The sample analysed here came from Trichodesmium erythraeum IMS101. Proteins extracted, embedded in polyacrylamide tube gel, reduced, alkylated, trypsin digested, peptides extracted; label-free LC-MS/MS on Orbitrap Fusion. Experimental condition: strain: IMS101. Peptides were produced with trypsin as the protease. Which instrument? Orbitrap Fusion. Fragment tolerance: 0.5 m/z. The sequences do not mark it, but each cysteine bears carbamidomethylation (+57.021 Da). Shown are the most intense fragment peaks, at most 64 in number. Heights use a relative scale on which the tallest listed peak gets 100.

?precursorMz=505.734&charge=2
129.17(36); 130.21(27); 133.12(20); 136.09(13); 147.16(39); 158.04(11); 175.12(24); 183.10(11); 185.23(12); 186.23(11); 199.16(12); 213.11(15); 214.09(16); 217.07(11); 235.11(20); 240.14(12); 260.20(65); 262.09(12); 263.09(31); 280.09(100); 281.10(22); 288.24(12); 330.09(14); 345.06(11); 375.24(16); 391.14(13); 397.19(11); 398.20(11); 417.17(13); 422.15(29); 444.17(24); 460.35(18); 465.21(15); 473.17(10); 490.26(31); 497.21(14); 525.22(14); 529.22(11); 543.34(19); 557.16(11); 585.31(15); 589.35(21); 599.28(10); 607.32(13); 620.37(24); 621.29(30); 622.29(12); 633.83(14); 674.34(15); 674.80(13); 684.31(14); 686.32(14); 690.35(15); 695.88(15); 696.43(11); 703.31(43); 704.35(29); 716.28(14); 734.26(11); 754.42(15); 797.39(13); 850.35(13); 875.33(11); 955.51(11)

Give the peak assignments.
y1-H2O 129.17 | a1 133.12 | y1 147.16 | y2 260.20 | a2 280.09 | y3 375.24 | b3 422.15 | y4 490.26 | y5 589.35 | y6-NH3 686.32 | y6 703.31 | b6-NH3 734.26 | y7 850.35

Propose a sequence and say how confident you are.
  CFNVDDLK (0.99)

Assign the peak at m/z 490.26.
Ion: y4. m/z: 490.26. Corresponds to the last 4 residues (DDLK), charge 1+.

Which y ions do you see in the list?
y1, y2, y3, y4, y5, y6 and y7.